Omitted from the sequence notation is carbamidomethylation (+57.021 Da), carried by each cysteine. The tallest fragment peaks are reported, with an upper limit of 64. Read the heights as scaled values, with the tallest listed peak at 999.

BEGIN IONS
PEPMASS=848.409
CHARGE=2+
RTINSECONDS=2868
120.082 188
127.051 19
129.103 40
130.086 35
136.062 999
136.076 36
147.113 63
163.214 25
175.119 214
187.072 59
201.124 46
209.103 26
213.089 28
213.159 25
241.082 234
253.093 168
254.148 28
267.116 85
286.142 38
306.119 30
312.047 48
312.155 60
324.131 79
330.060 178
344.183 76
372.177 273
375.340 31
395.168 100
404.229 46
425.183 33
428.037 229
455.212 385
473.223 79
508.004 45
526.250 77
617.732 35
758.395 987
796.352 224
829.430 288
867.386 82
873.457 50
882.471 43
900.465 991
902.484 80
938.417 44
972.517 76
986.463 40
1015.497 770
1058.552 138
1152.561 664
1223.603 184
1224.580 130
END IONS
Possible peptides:
- [+42.0106]-TDLTAHDAAPAWQTR (0.99)
Molecular formula: C73H110N22O25
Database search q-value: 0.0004
Measured neutral mass: 1694.803 Da
Assigned peaks: y1 (175.119); DA internal (187.072); AH internal (209.103); b2-H2O (241.082); HD internal (253.093); AHD internal (324.131); a3 (344.183); b3 (372.177); AHDA internal (395.168); y3 (404.229); b8-H2O 2+ (425.183); b4-H2O (455.212); b4 (473.223); b5-H2O (526.250); y6 (758.395); b7 (796.352); y7 (829.430); b8 (867.386); y8-H2O (882.471); y8 (900.465); b9 (938.417); y9 (1015.497); y10 (1152.561); y11 (1223.603)

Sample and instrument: Proteolytic enzyme: trypsin.